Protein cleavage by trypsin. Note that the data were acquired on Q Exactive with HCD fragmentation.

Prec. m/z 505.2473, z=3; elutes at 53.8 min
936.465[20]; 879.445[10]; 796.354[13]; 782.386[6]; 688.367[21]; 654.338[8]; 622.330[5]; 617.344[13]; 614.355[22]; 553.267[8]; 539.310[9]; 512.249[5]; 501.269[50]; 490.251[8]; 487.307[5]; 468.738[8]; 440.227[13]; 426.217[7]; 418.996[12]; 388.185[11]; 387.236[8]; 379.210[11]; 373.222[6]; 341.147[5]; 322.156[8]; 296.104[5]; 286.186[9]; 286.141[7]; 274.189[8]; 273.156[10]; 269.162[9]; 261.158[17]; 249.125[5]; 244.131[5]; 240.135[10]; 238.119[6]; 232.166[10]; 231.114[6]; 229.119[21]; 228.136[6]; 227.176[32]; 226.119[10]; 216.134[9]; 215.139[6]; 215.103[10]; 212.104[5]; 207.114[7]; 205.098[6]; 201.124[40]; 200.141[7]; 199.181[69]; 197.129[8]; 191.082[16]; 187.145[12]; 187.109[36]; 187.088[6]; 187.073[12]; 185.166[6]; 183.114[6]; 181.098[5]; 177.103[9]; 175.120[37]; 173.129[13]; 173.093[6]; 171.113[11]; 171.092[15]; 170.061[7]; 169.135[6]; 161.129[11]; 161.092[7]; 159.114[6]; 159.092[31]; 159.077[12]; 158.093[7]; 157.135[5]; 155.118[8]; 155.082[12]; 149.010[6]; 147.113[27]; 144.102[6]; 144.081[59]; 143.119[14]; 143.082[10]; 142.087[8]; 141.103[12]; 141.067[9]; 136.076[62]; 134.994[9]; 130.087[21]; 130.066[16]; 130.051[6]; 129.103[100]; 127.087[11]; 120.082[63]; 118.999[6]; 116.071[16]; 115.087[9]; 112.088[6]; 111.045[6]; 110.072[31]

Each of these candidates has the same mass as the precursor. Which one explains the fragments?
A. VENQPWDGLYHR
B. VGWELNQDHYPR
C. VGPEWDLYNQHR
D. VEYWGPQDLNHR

Choice D (VEYWGPQDLNHR). A count of matched b and y ions gives 2 for A, 1 for B, 1 for C and 10 for D.

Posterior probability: 99%
Assigned peaks:
- immonium Y, 136.076
- a_2, 201.124
- y_1, 175.120
- immonium W, 159.092
- immonium H, 110.072
- b_2, 229.119
- y_8, 936.465
- y_7++, 440.227
- y_7, 879.445
- y_4, 539.310
- y_8++, 468.738
- y_9-NH3++, 553.267
- y_5, 654.338
- y_1-NH3, 158.093
- y_3, 426.217
- y_6, 782.386
- immonium R-NH3, 112.088
- y_3-NH3++, 205.098
- int. PQD, 341.147